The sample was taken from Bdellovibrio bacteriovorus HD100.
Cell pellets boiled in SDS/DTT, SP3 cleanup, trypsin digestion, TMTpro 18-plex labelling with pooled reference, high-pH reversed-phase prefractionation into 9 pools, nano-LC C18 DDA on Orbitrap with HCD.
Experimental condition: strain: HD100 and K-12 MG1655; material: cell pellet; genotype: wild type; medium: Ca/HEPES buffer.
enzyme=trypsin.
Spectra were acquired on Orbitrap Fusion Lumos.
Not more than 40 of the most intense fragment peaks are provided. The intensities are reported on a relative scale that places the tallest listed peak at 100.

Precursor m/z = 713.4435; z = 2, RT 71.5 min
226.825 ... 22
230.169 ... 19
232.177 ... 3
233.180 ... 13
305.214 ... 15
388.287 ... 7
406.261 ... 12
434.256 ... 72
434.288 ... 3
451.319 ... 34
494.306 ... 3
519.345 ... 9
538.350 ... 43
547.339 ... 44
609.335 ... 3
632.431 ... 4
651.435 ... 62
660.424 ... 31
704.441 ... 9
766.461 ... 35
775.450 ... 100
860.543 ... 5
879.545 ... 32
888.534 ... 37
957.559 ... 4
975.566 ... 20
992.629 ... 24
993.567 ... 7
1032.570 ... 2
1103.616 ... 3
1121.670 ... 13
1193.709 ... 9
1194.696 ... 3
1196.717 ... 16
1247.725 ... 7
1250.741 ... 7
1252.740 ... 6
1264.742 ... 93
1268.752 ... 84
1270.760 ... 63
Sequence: (+304.21)-EILDLSK(+304.21) (low, 60%); else (+304.21)-EIIDLSK(+304.21) (very low, 35%)
Observed mass: 1424.872 Da
Peak assignments (top candidate):
m/z 305.214: whole tag
m/z 406.261: a1
m/z 434.256: b1
m/z 434.288: y1-NH3
m/z 451.319: y1
m/z 519.345: a2
m/z 538.350: y2
m/z 547.339: b2
m/z 632.431: a3
m/z 651.435: y3
m/z 660.424: b3
m/z 704.441: prec-H2O++
m/z 766.461: y4
m/z 775.450: b4
m/z 860.543: a5
m/z 879.545: y5
m/z 888.534: b5
m/z 957.559: b6-H2O
m/z 975.566: b6
m/z 992.629: y6